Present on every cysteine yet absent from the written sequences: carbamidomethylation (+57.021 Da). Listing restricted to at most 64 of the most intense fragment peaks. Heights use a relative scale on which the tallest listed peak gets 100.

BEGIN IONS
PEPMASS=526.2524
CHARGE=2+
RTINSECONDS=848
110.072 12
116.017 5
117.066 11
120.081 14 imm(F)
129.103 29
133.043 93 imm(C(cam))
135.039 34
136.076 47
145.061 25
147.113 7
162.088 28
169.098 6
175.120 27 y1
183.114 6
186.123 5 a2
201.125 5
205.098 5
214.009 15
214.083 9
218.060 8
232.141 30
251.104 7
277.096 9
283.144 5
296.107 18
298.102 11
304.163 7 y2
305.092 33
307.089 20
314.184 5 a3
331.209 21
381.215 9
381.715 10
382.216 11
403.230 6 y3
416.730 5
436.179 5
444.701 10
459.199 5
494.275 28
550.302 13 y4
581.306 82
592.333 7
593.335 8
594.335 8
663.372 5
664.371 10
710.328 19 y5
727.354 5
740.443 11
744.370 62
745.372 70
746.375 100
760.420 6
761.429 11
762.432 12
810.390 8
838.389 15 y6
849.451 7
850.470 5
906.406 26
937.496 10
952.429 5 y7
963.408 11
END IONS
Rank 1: VNQCFVER
Certainty: good
Modifications: only the fixed ones
Calculated mass: 1050.4917 Da
Error: -1.3 ppm
Share of listed intensity explained: 18%
Cleavages seen: 7 of 7
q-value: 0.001
Source protein: ADAM metallopeptidase domain 17a (adam17a, A0A2R8Q3V6)
Protein's organism: Danio rerio
Stretches of unproven order: none

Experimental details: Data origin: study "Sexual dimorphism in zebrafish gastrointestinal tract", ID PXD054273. The sample originates from Danio rerio. Conditions of this sample: material: gastrointestinal tract. For digestion, trypsin was used. Which instrument and fragmentation? Q Exactive HF and HCD.